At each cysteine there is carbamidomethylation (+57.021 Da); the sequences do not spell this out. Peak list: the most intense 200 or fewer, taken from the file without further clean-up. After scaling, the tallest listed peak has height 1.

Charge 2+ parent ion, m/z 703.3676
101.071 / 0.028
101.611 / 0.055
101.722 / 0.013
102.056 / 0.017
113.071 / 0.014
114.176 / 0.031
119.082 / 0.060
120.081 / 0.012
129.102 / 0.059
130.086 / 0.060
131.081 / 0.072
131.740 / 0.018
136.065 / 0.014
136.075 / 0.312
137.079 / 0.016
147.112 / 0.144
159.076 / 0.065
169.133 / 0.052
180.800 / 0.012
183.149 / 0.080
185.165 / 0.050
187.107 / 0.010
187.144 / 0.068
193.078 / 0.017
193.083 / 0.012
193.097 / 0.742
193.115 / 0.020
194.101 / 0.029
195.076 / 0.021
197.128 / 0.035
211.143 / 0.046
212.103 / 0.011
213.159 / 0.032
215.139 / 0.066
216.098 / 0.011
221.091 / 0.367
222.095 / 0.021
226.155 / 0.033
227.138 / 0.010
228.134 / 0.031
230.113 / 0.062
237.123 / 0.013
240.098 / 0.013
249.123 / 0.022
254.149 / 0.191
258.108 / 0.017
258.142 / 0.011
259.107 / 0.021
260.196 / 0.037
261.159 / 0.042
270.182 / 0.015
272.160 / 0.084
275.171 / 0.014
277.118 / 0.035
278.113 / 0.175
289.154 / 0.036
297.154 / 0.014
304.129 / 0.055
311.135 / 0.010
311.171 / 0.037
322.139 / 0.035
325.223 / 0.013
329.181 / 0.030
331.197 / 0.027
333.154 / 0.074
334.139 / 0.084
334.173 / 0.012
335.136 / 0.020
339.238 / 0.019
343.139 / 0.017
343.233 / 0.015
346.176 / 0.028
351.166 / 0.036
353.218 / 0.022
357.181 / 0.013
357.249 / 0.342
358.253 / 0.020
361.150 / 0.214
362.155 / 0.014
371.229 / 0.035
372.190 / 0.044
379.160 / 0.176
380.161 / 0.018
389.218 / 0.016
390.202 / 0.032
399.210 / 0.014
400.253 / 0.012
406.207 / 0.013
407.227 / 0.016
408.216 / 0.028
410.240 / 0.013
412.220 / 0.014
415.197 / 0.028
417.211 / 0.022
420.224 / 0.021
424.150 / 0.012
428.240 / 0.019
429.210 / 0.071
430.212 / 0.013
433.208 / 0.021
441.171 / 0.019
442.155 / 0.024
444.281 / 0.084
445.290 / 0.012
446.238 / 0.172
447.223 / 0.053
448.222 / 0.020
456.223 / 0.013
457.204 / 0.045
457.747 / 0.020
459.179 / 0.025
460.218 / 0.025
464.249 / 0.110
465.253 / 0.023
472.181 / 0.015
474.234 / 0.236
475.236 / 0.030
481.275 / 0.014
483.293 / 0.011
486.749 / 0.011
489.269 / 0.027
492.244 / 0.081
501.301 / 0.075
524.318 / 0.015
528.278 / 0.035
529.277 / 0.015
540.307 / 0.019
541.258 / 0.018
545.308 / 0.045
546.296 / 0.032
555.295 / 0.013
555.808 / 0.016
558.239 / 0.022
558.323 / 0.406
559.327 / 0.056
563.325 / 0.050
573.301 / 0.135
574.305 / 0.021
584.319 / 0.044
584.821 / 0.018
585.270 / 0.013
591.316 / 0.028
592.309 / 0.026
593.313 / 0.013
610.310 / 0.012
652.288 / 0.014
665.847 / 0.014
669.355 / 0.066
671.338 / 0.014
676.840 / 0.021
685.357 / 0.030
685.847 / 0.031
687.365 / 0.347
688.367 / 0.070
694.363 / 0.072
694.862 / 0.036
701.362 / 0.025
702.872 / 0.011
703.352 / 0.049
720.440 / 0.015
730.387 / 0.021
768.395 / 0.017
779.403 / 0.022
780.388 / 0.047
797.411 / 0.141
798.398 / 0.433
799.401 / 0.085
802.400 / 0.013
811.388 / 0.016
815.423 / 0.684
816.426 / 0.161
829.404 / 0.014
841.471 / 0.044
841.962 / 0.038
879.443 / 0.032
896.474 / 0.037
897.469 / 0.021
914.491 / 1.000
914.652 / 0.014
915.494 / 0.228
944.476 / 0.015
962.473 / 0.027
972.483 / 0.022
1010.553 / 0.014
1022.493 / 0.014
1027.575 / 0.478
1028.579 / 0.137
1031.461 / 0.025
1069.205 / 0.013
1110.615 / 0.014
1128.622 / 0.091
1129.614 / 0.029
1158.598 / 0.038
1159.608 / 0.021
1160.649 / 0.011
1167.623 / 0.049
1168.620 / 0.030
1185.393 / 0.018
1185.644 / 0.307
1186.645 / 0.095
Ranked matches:
1. GYGTLVQEGGSPIK	firm
Modifications: none
Formula: C62H100N16O21
Precursor error: -3.0 ppm
Explained intensity: 77%
Cleavages seen: 12 of 13
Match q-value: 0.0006
Measured neutral mass: 1404.721 Da
Matched peaks:
- 101.07: Imm-Q
- 102.06: Imm-E
- 129.10: y1-H2O
- 130.09: y1-NH3
- 131.08: int(GT-CO)
- 136.08: Imm-Y
- 137.08: Imm-Y iso1
- 147.11: y1
- 159.08: int(GT)
- 183.15: int(PI-CO)
- 185.17: int(LV-CO)
- 187.14: int(TL-CO)
- 193.10: a2
- 194.10: a2 iso1
- 197.13: int(TL-H2O)
- 211.14: int(PI)
- 213.16: int(LV)
- 215.14: int(TL)
- 221.09: b2
- 222.10: b2 iso1
- 228.13: int(VQ)
- 230.11: int(QE-CO)
- 240.10: int(QE-H2O)
- 254.15: int(GTL-H2O)
- 258.11: int(QE)
- 260.20: y2
- 272.16: int(GTL)
- 278.11: b3
- 304.13: int(YGT-H2O)
- 322.14: int(YGT)
- 339.24: y3-H2O
- 351.17: a4
- 357.25: y3
- 358.25: y3 iso1
- 361.15: b4-H2O
- 362.16: b4-H2O iso1
- 371.23: int(GTLV)
- 379.16: b4
- 380.16: b4 iso1
- 399.21: y8-H2O++
- 408.22: y8++
- 444.28: y4
- 457.75: y9++
- 464.25: a5
- 465.25: a5 iso1
- 474.23: b5-H2O
- 475.24: b5-H2O iso1
- 483.29: y5-H2O
- 492.24: b5
- 501.30: y5
- 540.31: y6-H2O
- 555.81: y11-H2O++
- 558.32: y6
- 559.33: y6 iso1
- 573.30: b6-H2O
- 574.31: b6-H2O iso1
- 584.32: y12-H2O++
- 584.82: y12-H2O++ iso1
- 591.32: b6
- 665.85: y13-H2O++
- 669.36: y7-H2O
- 687.37: y7
- 688.37: y7 iso1
- 694.36: precursor-H2O++
- 694.86: precursor-H2O++ iso1
- 701.36: b7-H2O
- 797.41: y8-H2O
- 798.40: y8-NH3
- 799.40: y8-NH3 iso1
- 815.42: y8
- 816.43: y8 iso1
- 896.47: y9-H2O
- 897.47: y9-H2O iso1
- 914.49: y9
- 915.49: y9 iso1
- 1010.55: y10-NH3
- 1027.58: y10
- 1028.58: y10 iso1
- 1110.62: y11-H2O
- 1128.62: y11
- 1167.62: y12-H2O
- 1168.62: y12-H2O iso1
- 1185.64: y12
- 1186.65: y12 iso1

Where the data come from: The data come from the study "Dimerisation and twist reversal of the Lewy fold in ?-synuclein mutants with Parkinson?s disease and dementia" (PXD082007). This sample is of Homo sapiens origin. Experimental condition: material: brain; extract: sarkosyl-insoluble fraction; method: label-free LC-MS/MS, Q Exactive Plus. Protease for the digest: trypsin. MS/MS fragmentation: HCD.